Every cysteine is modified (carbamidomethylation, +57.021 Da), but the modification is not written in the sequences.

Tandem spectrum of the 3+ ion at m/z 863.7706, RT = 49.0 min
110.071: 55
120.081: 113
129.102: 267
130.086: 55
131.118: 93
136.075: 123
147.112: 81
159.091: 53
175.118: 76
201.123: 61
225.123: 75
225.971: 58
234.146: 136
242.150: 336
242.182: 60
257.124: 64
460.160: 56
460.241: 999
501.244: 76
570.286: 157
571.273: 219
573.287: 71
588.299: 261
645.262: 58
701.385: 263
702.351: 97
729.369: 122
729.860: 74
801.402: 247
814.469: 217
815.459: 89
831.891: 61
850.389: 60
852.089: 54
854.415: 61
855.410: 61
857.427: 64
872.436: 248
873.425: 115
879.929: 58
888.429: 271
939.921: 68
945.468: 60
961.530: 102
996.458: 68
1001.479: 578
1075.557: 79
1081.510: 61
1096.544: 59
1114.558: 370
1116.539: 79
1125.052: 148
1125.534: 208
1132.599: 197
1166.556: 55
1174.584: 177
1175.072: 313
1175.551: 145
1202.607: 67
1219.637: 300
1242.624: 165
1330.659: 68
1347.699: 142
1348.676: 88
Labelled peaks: 147.11 is y1+ +K, 234.15 is y2+ +S, 460.24 is y4+ +PE, 588.30 is y5+ +Q, 701.39 is y6+ +I, 814.47 is y7+ +L, 961.53 is y8+ +F, 1132.60 is y10+ +GN, 1219.64 is y11+ +S, 1347.70 is y12+ +Q, 1174.58 is y21++, 242.18 is b2+ +KI, 573.29 is b5+ +SED, 801.40 is b7+ +EV, 872.44 is b8+ +A, 1001.48 is b9+ +E, 501.24 is b9++, 1114.56 is b10+ +I, 1242.62 is b11+ +Q, 729.37 is b13++ +QS, 888.43 is b16++ +GNF, 129.10 is y1-H2O+, 130.09 is y1-NH3+, 570.29 is y5-H2O+, 571.27 is y5-NH3+, 1202.61 is y11-NH3+, 1330.66 is y12-NH3+, 729.86 is y13-NH3++, 854.42 is b8-H2O+, 855.41 is b8-NH3+, 1096.54 is b10-H2O+, 879.93 is b16-NH3++, 201.12 is int(IS), 242.15 is int(IQ), 257.12 is int(QQ), 120.08 is imm F
First choice: KISEDEVAEIQQSGNFLIQPESK (near certain, 99%)
Elemental formula: C112H181N29O41
Error: -2.7 ppm
Neutral mass: 2588.290 Da

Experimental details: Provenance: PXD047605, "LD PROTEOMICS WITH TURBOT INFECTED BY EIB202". The sample was prepared from Scophthalmus maximus. The sample: material: liver lipid droplets; time: 48 hours post-injection; treatment: PBS injection (control). Digestion was done with trypsin. Recorded with HCD fragmentation (instrument: Q Exactive HF).